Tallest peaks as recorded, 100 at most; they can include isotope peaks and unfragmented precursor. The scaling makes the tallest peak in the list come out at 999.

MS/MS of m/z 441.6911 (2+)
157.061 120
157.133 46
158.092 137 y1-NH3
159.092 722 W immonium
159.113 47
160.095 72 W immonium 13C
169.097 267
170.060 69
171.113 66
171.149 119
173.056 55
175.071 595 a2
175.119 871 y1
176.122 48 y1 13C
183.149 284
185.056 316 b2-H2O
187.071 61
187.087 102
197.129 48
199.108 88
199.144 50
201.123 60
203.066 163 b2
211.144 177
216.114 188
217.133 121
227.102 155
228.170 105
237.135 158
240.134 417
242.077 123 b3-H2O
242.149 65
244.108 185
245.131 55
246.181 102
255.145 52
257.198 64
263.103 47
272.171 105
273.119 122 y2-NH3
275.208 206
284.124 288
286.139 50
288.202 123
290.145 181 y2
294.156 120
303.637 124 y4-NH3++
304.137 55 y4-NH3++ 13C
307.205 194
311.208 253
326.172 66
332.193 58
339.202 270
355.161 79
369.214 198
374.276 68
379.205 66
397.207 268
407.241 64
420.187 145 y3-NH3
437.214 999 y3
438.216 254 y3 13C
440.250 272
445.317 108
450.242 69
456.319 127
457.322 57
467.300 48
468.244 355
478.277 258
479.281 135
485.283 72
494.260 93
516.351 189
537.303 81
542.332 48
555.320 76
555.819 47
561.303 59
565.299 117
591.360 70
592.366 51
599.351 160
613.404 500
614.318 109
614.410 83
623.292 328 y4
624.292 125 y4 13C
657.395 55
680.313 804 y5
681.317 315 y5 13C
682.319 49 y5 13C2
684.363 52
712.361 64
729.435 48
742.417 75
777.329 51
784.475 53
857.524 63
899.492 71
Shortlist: {"DSGWFDR": "99%"}
Mods: none; Matched intensity: 41%; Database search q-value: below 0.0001; Protein match: Acetyl-CoA acyltransferase/thiolase (SPOA0425, Q5LKF6); Position in protein: 183-189; Neutral mass: 881.368 Da; Order not shown by the fragments: D1-S2
Looks chimeric with: VHGLAIANSPLVK (3+), giving b2 237.14, y2 246.18, b3 294.16, b4 407.24, y4 456.32, b5 478.28, b6 591.36, y6 657.40

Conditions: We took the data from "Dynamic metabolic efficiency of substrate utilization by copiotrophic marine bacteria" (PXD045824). Organisms in this study: Alteromonas macleodii and Ruegeria pomeroyi DSS-3. Sample conditions: strain: DSS-3; material: cells; medium: glucose + acetate. The proteins had been digested by trypsin. Source instrument: Orbitrap Fusion.